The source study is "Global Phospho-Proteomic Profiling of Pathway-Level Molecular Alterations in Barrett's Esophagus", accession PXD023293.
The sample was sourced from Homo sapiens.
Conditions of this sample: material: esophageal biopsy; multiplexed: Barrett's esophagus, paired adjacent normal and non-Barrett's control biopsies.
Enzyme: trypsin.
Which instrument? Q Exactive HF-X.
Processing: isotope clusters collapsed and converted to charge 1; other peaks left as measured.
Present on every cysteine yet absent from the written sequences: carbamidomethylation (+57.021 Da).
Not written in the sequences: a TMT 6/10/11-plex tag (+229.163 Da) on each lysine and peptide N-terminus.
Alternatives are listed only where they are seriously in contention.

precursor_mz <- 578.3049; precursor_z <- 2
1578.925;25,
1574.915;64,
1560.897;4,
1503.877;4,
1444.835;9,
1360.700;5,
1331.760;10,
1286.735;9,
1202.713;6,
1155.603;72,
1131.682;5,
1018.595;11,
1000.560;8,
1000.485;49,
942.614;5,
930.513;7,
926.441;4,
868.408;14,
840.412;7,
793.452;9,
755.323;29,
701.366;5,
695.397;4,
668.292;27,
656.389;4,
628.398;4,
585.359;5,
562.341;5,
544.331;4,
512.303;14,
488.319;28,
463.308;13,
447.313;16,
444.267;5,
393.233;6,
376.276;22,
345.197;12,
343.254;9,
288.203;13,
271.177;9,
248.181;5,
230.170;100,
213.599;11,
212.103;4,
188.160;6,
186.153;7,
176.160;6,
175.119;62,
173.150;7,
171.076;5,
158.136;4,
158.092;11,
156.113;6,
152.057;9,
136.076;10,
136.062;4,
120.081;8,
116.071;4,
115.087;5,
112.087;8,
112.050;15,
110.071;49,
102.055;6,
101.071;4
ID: YCDSILR
Assignment confidence: very likely, 95%
Competing matches: none in contention
Mods: only the fixed ones | Formula: C47[13C]4H83N12[15N]O15S | Calculated monoisotopic mass: 1154.5957 Da | Bond coverage: 5 of 6 | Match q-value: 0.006 | Residues the ladder does not order: C2-D3
Fragment matches:
1578.925;25 "n/a",
1574.915;64 "n/a",
1560.897;4 "n/a",
1503.877;4 "n/a",
1444.835;9 "n/a",
1360.700;5 "n/a",
1331.760;10 "n/a",
1286.735;9 "n/a",
1202.713;6 "n/a",
1155.603;72 "precursor",
1131.682;5 "n/a",
1018.595;11 "n/a",
1000.560;8 "n/a",
1000.485;49 "n/a",
942.614;5 "n/a",
930.513;7 "n/a",
926.441;4 "n/a",
868.408;14 "b5",
840.412;7 "a5",
793.452;9 "n/a",
755.323;29 "b4",
701.366;5 "n/a",
695.397;4 "n/a",
668.292;27 "b3",
656.389;4 "n/a",
628.398;4 "n/a",
585.359;5 "n/a",
562.341;5 "n/a",
544.331;4 "n/a",
512.303;14 "n/a",
488.319;28 "y4",
463.308;13 "n/a",
447.313;16 "n/a",
444.267;5 "n/a",
393.233;6 "b1",
376.276;22 "n/a",
345.197;12 "n/a",
343.254;9 "n/a",
288.203;13 "y2",
271.177;9 "y2-NH3",
248.181;5 "n/a",
230.170;100 "cleaved tag",
213.599;11 "n/a",
212.103;4 "n/a",
188.160;6 "n/a",
186.153;7 "n/a",
176.160;6 "n/a",
175.119;62 "y1",
173.150;7 "n/a",
171.076;5 "n/a",
158.136;4 "n/a",
158.092;11 "y1-NH3",
156.113;6 "n/a",
152.057;9 "n/a",
136.076;10 "Imm-Y",
136.062;4 "n/a",
120.081;8 "n/a",
116.071;4 "n/a",
115.087;5 "n/a",
112.087;8 "Imm-R-NH3",
112.050;15 "n/a",
110.071;49 "n/a",
102.055;6 "n/a",
101.071;4 "n/a"